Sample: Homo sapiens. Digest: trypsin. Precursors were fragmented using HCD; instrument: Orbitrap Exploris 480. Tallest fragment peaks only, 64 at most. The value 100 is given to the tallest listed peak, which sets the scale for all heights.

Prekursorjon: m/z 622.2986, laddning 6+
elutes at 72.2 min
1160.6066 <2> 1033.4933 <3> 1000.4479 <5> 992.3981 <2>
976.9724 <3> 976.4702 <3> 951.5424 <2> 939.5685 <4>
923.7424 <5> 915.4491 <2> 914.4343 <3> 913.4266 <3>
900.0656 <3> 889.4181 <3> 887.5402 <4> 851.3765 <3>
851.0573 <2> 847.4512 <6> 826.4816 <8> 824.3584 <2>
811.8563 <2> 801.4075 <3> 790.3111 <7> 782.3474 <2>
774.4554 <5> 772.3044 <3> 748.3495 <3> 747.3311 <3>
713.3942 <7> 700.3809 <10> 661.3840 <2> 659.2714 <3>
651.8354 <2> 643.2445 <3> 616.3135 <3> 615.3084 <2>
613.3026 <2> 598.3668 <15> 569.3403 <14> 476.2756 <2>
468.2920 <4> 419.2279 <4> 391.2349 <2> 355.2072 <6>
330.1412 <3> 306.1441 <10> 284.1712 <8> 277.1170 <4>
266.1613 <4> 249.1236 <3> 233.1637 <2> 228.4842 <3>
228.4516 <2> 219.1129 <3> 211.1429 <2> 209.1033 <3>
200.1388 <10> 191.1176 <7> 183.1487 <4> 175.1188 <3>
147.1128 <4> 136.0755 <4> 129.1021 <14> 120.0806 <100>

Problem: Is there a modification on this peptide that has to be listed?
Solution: Modifications to report: none.

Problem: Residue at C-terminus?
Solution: That is lysine (K).

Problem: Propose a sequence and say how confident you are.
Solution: FADTHSMPLFETSAKNPNDNDHVEAIFMTLAHK (very high)

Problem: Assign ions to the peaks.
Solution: 120.0806 (F immonium), 129.1021 (y1-H2O), 147.1128 (y1), 183.1487 (int(PL-CO)), 191.1176 (a2), 200.1388 (int(AK)), 209.1033 (int(AH)), 211.1429 (int(PL)), 219.1129 (b2), 249.1236 (int(FE-CO)), 266.1613 (y2-H2O), 277.1170 (int(FE)), 284.1712 (y2), 306.1441 (a3), 330.1412 (b6++), 355.2072 (y3), 468.2920 (y4), 569.3403 (y5), 659.2714 (b6), 700.3809 (y6), 772.3044 (b7-H2O), 790.3111 (b7), 847.4512 (y7), 889.4181 (b16++), 900.0656 (b24+++), 923.7424 (b25+++), 976.4702 (y17++), 976.9724 (y17++ iso1), 1000.4479 (b9), 1033.4933 (y18++), 1160.6066 (y10)

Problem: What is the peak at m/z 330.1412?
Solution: What appears at m/z 330.1412 is b6++, namely the first 6 residues (FADTHS), charge 2+.